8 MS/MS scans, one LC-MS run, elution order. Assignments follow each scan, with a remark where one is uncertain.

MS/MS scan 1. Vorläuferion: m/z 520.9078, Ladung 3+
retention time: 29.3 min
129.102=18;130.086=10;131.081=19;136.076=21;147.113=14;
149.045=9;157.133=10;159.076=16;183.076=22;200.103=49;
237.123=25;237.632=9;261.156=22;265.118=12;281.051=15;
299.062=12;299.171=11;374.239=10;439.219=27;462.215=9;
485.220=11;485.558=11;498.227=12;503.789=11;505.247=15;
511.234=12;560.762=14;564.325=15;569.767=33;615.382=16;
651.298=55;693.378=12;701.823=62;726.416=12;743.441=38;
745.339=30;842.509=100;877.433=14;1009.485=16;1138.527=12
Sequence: ASTYENW(ox)ENRFK (more likely than not)
Assigned peaks: [(147.113, "y1"), (564.325, "y4"), (1009.485, "y7"), (505.247, "y7++"), (1138.527, "y8"), (569.767, "y8++"), (651.298, "y9++"), (701.823, "y10++"), (745.339, "y11++"), (159.076, "b2"), (129.102, "y1-H2O"), (130.086, "y1-NH3"), (877.433, "y6-H2O"), (439.219, "y6-H2O++"), (560.762, "y8-H2O++"), (131.081, "a2"), (237.123, "internal TY-CO"), (265.118, "internal TY"), (136.076, "imm Y")]

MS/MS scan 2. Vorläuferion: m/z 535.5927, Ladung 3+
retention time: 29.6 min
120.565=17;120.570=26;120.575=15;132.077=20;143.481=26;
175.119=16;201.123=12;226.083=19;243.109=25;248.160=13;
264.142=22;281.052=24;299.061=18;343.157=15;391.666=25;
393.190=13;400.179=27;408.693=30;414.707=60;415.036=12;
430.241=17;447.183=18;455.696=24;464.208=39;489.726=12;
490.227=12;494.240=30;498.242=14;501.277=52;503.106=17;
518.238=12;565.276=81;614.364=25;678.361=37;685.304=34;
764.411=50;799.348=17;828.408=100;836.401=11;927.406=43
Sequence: (+26)-C(cam)RDLNNQLATAM(ox)R (about even)
Assigned peaks: [(175.119, "y1"), (393.190, "y3"), (494.240, "y4"), (565.276, "y5"), (678.361, "y6"), (343.157, "b2"), (685.304, "b5"), (799.348, "b6"), (400.179, "b6++"), (927.406, "b7"), (464.208, "b7++"), (430.241, "y4-CH4SO"), (501.277, "y5-CH4SO"), (614.364, "y6-CH4SO"), (391.666, "b6-NH3++"), (455.696, "b7-NH3++")]

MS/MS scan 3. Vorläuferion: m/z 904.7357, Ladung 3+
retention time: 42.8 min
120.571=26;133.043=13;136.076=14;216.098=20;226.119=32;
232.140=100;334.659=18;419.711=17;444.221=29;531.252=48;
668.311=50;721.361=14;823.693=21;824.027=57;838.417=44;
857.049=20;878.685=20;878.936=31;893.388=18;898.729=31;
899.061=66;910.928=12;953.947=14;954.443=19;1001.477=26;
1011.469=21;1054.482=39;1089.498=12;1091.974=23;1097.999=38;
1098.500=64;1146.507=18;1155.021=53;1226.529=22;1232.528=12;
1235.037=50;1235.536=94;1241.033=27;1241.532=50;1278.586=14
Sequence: GSVC(cam)NSSNSFH(cam)SLNYYGIHSPDGR (more likely than not)
Assigned peaks: [(232.140, "y2"), (444.221, "y4"), (531.252, "y5"), (668.311, "y6"), (334.659, "y6++"), (838.417, "y8"), (419.711, "y8++"), (1001.477, "y9"), (1278.586, "y11"), (953.947, "y16++"), (1054.482, "y18++"), (1097.999, "y19++"), (1155.021, "y20++"), (1235.037, "y21++"), (823.693, "y21+++"), (1241.033, "b22++"), (1146.507, "y20-NH3++"), (1226.529, "y21-NH3++"), (226.119, "b3-H2O"), (898.729, "p-H2O+++"), (899.061, "p-NH3+++"), (133.043, "imm C(cam)"), (136.076, "imm Y"), (824.027, "y21+++ isotope"), (954.443, "y16++ isotope"), (1098.500, "y19++ isotope"), (1235.536, "y21++ isotope"), (1241.532, "b22++ isotope")]

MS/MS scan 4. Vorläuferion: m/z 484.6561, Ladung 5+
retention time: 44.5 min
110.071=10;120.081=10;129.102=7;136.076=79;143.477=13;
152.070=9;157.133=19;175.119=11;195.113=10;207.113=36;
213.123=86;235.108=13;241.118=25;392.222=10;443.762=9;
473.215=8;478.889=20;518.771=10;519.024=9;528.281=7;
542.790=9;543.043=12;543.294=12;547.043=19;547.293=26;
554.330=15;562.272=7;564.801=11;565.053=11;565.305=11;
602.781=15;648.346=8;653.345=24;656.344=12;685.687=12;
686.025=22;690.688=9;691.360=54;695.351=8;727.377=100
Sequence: YALNYQRPPLH(ox)IDKFDEKR (less likely) / YALNYQRP(ox)PLHIDKFDEKR (less likely) / YALNYQRPP(ox)LHIDKFDEKR (less likely)
The peaks do not settle the modification site.
Assigned peaks (top candidate): [(175.119, "y1"), (653.345, "y15+++"), (691.360, "y16+++"), (235.108, "b2"), (207.113, "a2"), (562.272, "internal NYQR"), (110.071, "imm H"), (120.081, "imm F"), (136.076, "imm Y")]

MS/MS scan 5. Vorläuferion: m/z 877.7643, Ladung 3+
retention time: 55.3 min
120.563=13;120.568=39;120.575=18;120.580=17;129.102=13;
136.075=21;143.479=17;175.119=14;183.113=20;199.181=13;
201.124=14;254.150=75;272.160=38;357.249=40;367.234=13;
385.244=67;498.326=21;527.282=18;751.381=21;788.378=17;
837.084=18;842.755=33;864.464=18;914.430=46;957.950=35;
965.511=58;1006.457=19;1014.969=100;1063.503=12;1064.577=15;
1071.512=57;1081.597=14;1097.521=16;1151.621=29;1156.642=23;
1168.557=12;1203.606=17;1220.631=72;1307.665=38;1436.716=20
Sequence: SKKYELDQEVIEASNTQEVTYR selected as M+1 (less likely) / SKKYELDQ(deam)EVIEASNTQEVTYR (less likely)
Either deamidation, or the instrument picked a heavier isotope.
Assigned peaks (top candidate): [(175.119, "y1"), (1097.521, "y9"), (1168.557, "y10"), (254.150, "b4++"), (136.075, "imm Y")]

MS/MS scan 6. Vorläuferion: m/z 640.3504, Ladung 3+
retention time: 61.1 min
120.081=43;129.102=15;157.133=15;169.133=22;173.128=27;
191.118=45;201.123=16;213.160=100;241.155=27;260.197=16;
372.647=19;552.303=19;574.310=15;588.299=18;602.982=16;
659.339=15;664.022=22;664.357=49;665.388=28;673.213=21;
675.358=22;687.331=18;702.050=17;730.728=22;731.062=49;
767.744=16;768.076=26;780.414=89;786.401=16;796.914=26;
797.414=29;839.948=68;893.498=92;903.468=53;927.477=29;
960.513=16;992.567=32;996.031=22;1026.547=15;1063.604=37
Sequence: (+26)-TISDKDGIAVIDLYELK (about even)
Assigned peaks: [(260.197, "y2"), (552.303, "y4"), (665.388, "y5"), (780.414, "y6"), (893.498, "y7"), (992.567, "y8"), (1063.604, "y9"), (839.948, "y15++"), (241.155, "b2"), (927.477, "b9"), (1026.547, "b10"), (129.102, "y1-H2O"), (213.160, "a2"), (173.128, "internal IS-CO"), (201.123, "internal IS")]

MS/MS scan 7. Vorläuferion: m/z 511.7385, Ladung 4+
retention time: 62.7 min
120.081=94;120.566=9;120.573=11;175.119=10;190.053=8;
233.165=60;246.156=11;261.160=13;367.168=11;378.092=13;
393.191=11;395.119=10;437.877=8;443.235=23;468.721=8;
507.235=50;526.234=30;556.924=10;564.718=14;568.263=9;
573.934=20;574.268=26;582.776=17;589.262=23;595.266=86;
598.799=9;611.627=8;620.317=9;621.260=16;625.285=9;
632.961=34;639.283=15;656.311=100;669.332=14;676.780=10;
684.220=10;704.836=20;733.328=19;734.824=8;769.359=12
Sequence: FLDTVVQLLEDPENM(ox)AR + a calcium ion in place of two protons (+37.947 Da) (site open) (highly likely)
Protein: Condensin complex subunit 1 (dpy-28, Q9U2M1)
Assigned peaks: [(175.119, "y1"), (246.156, "y2"), (393.191, "y3"), (507.235, "y4"), (733.328, "y6"), (367.168, "y6++"), (564.718, "y9++"), (621.260, "y10++"), (734.824, "y12++"), (261.160, "b2"), (443.235, "y4-CH4SO"), (669.332, "y6-CH4SO"), (589.262, "y10-CH4SO++"), (676.780, "y11-NH3++"), (233.165, "a2"), (120.081, "imm F")]

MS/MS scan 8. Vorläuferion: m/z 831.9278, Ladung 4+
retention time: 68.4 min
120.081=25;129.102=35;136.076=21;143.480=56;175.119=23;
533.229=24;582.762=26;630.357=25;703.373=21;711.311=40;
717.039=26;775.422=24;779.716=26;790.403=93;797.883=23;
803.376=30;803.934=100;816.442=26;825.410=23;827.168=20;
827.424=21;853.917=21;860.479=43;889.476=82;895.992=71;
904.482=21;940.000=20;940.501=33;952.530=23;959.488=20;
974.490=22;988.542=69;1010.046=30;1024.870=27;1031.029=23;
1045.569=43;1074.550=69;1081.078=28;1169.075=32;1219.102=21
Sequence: no peptide assigned

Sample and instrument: The sample was taken from Caenorhabditis elegans. Experimental condition: treatment: BS3 cross-linking; dose: 0.5 mM BS3; extract: in-gel trypsin digest of cross-linked bands. The peptides result from digestion with trypsin. The instrument was Orbitrap Ascend.